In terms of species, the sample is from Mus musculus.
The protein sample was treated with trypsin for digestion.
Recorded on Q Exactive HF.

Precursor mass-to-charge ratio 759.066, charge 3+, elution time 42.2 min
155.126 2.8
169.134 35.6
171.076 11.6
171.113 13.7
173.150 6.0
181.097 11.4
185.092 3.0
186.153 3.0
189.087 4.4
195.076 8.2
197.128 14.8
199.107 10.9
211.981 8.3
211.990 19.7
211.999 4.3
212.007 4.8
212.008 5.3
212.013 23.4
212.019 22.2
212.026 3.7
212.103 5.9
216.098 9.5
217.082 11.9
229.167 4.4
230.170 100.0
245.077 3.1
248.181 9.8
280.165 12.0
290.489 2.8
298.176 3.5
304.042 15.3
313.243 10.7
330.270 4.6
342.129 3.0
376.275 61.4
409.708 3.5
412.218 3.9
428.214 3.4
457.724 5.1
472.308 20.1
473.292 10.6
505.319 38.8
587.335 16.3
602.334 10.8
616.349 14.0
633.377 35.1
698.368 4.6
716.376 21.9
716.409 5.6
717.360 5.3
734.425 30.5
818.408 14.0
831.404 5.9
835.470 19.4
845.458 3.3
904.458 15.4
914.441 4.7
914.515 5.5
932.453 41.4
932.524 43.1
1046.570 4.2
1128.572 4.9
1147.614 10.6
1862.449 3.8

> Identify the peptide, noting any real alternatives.
TDEDK[TMT6plex]NPVTNPTTQEK[TMT6plex] [confident]

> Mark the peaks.
169.134 = internal PV-CO | 171.113 = internal PT-CO | 181.097 = internal PT-H2O | 189.087 = a2 | 197.128 = internal PV | 199.107 = internal PT | 212.103 = internal NP | 216.098 = internal TN | 217.082 = b2 | 230.170 = whole tag | 245.077 = internal DE | 280.165 = internal PVT-H2O | 298.176 = internal PVT | 376.275 = y1 | 409.708 = b5^2 | 412.218 = internal NPVT | 428.214 = internal PTTQ | 457.724 = b6-H2O^2 | 472.308 = internal K[TMT6plex]N | 473.292 = internal DK[TMT6plex] | 505.319 = y2 | 587.335 = internal DK[TMT6plex]N | 602.334 = internal EDK[TMT6plex] | 616.349 = y3-NH3 | 633.377 = y3 | 716.376 = internal EDK[TMT6plex]N | 716.409 = y4-H2O | 717.360 = internal DEDK[TMT6plex] | 734.425 = y4 | 818.408 = b5 | 835.470 = y5 | 904.458 = a6 | 914.441 = b6-H2O | 914.515 = y6-H2O | 932.453 = b6 | 932.524 = y6 | 1046.570 = y7 | 1128.572 = b8 | 1147.614 = y8

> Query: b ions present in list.
b2, b5, b6 and b8.

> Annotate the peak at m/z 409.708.
The peak at m/z 409.708 is b5^2: the first 5 residues (TDEDK), charge 2+.

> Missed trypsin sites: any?
Missed after K5; count 1.